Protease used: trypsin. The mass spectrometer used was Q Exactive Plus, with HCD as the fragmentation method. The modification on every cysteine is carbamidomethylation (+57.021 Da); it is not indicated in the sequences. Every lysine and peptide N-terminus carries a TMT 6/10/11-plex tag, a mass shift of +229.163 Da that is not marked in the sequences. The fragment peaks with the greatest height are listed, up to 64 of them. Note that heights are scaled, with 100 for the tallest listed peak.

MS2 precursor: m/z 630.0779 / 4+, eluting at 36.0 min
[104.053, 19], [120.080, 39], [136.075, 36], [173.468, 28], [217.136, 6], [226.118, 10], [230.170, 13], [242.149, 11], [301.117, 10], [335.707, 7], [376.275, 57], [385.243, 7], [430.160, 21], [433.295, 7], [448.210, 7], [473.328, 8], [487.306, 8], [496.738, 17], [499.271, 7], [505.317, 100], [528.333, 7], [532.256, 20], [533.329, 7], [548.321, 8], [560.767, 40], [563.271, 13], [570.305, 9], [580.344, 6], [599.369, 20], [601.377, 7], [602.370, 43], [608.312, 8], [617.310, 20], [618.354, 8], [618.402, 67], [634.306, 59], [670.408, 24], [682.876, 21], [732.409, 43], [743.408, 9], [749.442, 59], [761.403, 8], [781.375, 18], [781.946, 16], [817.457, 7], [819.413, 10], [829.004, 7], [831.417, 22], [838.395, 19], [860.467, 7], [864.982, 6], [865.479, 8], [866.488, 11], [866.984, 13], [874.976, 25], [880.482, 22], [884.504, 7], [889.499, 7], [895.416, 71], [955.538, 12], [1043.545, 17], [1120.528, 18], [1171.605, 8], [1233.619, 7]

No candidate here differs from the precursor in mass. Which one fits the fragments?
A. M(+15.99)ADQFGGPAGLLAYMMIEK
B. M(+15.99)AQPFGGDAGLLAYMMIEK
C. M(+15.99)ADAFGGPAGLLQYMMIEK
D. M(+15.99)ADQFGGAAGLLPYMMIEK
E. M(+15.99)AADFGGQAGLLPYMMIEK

M(+15.99)ADAFGGPAGLLQYMMIEK, candidate C. Totals of matched b and y ions: 10 for A, 7 for B, 14 for C, 9 for D and 10 for E.

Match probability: 0.99
What each peak is:
immonium M	104.05
immonium F	120.08
immonium Y	136.08
internal GPA	226.12
tag ion	230.17
internal LQ	242.15
y1	376.28
y2-H2O	487.31
b3-CH4SO	499.27
y2	505.32
b3	563.27
b4-CH4SO	570.31
internal PAGLLQ	580.34
y3-NH3	601.38
y3	618.40
b4	634.31
y4-NH3	732.41
y4	749.44
b5	781.38
b7-CH4SO	831.42
b6	838.40
y5	880.48
b7	895.42
y6	1043.55
b10	1120.53
y7	1171.61
b11	1233.62